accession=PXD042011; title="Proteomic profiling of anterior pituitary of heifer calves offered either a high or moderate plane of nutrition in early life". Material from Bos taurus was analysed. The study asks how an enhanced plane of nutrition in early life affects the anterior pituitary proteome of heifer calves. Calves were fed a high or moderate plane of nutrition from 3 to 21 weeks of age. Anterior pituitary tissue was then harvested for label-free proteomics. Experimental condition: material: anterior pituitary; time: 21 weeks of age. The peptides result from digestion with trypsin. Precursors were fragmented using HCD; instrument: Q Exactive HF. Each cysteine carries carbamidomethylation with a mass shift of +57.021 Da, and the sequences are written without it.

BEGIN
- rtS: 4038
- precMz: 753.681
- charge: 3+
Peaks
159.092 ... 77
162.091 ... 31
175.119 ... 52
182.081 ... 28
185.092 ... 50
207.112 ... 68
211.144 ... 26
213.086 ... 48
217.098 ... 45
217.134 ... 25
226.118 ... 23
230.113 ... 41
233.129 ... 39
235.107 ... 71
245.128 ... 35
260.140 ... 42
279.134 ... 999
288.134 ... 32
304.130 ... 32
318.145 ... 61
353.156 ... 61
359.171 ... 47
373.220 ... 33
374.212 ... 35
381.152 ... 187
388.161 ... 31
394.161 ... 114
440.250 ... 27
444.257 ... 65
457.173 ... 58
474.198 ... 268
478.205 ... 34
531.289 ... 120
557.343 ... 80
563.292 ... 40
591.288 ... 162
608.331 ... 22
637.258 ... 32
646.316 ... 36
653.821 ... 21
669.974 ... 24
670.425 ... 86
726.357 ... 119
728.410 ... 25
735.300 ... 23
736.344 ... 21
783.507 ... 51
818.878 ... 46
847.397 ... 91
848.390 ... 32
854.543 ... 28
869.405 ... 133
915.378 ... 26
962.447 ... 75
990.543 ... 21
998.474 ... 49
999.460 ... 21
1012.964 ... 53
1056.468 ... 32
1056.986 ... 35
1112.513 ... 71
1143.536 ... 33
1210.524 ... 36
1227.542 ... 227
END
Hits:
* FSTWTNSEFRDLEDGGLER: confident, 99%
Elemental formula: C98H143N27O35
Theoretical neutral mass: 2258.0240 Da
Matched intensity: 18%
Cleavages seen: 8 of 18
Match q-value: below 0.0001
Measured neutral mass: 2258.021 Da
Matched peaks:
W immonium 159.092
y1 175.119
a2 207.112
b2-H2O 217.098
b2 235.107
b3-H2O 318.145
y5 531.289
y6 646.316
y11++ 653.821
y14++ 818.878
y15++ 869.405
y16++ 962.447
y17++ 1012.964
Further peaks fit a co-eluting peptide: DAGHPLYPFNDPY [z=2] - y1 182.081, y2 279.134, b4 381.152, y3 394.161, b5 478.205, b6 591.288, b9 998.474, b10 1112.513, b11 1227.542